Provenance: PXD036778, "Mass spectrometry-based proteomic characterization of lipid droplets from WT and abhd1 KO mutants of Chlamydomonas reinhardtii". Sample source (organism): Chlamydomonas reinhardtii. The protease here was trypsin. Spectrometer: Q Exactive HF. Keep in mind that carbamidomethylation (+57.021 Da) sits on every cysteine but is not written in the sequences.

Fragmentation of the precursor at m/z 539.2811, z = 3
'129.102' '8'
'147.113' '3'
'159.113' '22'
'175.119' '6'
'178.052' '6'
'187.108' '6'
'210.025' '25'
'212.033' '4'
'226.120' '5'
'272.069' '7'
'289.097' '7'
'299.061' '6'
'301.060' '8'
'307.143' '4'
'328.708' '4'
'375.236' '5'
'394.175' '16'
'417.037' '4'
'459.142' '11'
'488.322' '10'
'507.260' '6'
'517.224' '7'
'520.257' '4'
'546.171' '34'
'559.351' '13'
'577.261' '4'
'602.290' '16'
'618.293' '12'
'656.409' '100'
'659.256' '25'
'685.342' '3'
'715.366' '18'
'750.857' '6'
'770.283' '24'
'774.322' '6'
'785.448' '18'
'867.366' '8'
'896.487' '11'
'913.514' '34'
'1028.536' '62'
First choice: SVSADKDQEPALVTR 99%
Mods: none; Molecular formula: C67H114N20O26; Cleavages seen: 9 of 14; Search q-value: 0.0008; Protein match: Glycerol-3-phosphate acyltransferase (CHLRE_06g273250v5, H9CTH0); Residues: 33-47
Interpreted peaks:
159.113,a2
175.119,y1
187.108,b2
328.708,y6++
375.236,y3
488.322,y4
559.351,y5
656.409,y6
715.366,y13++
785.448,y7
896.487,y8-NH3
913.514,y8
1028.536,y9